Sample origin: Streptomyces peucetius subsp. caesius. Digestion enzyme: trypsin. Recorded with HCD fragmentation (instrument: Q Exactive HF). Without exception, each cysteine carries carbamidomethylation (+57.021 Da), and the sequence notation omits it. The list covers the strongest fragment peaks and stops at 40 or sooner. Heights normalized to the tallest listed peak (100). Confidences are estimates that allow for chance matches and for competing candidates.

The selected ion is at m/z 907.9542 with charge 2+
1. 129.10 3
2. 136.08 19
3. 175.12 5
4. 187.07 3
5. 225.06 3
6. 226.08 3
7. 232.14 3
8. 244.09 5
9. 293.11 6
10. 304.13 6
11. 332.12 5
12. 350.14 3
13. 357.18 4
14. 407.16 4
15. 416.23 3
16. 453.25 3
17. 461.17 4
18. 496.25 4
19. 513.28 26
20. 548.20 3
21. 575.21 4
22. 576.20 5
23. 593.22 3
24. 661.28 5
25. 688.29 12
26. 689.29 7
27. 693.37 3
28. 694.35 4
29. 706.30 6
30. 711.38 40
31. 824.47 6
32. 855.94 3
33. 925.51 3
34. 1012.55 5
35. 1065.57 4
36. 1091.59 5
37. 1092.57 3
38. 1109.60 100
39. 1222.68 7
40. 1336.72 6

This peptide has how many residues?
Residues: 17.

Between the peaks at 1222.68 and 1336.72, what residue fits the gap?
Delta = 114.04; match: asparagine (N) (residue mass 114.04).

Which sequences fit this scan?
  EGYENLPSTLPTPPSGR (very high, 99%)

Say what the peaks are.
Imm-Y = 136.08, y1 = 175.12, b2 = 187.07, int. EN-H2O = 226.08, y2 = 232.14, int. EN = 244.09, int. YE = 293.11, b3-H2O = 332.12, b3 = 350.14, int. ENL = 357.18, int. YEN = 407.16, y4 = 416.23, b4-H2O = 461.17, y5-NH3 = 496.25, y5 = 513.28, b5-H2O = 575.21, b5-NH3 = 576.20, b5 = 593.22, b6-H2O = 688.29, b6-NH3 = 689.29, y7-H2O = 693.37, y7-NH3 = 694.35, b6 = 706.30, y7 = 711.38, y8 = 824.47, y9 = 925.51, y10 = 1012.55, y11-H2O = 1091.59, y11-NH3 = 1092.57, y11 = 1109.60, y12 = 1222.68, y13 = 1336.72